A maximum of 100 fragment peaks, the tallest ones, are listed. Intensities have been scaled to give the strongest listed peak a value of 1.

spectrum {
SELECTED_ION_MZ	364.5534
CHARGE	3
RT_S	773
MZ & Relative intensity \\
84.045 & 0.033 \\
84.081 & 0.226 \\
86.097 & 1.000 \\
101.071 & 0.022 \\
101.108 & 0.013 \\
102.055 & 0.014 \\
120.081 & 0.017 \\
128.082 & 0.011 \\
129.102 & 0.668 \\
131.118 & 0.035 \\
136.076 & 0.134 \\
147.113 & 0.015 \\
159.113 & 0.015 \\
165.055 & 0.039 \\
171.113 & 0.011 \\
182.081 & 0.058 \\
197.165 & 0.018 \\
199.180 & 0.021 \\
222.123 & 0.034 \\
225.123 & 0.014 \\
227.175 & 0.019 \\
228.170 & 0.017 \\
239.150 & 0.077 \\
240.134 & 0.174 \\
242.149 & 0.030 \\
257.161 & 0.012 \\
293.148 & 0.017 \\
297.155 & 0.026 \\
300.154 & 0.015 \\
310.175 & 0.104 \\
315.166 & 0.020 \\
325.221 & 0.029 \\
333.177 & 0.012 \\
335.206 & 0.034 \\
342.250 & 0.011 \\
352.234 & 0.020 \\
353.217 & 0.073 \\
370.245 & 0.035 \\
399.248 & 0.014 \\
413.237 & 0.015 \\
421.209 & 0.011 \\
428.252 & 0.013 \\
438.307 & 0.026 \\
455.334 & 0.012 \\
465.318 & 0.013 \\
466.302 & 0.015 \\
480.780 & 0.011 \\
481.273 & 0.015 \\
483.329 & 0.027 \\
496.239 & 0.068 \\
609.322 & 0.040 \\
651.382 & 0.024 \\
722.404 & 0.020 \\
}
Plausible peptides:
- KQILEGLKY	0.80
- IQKIIGEKY	0.10
Neutral mass: 1090.638 Da
Fragment matches under the best match:
mz,ion
86.097,immonium L/I
84.081,immonium K-NH3
240.134,b2-NH3
136.076,immonium Y
310.175,y2
239.150,b2-H2O
353.217,b3-NH3
182.081,y1
609.322,y5
370.245,b3
84.045,immonium E-H2O
242.149,QI internal
483.329,b4
651.382,b6-H2O
101.071,immonium Q
199.180,IL-CO internal
352.234,b3-H2O
722.404,y6
227.175,IL internal
120.081,b2-H2O++
293.148,y2-NH3
466.302,b4-NH3
300.154,LEG internal
413.237,ILEG internal
102.055,immonium E
465.318,b4-H2O
101.108,a1
428.252,EGLK internal
455.334,a4
257.161,b2
171.113,GL internal
342.250,a3

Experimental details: The analysed material came from Homo sapiens. Recorded for this sample: material: kidney tumour tissue; clinical group: renal cell carcinoma; extract: HLA class I immunopeptides (W6/32 immunoprecipitation); fraction: 1. Take into account that no protease digestion was applied to these peptides. The data come from Q Exactive HF.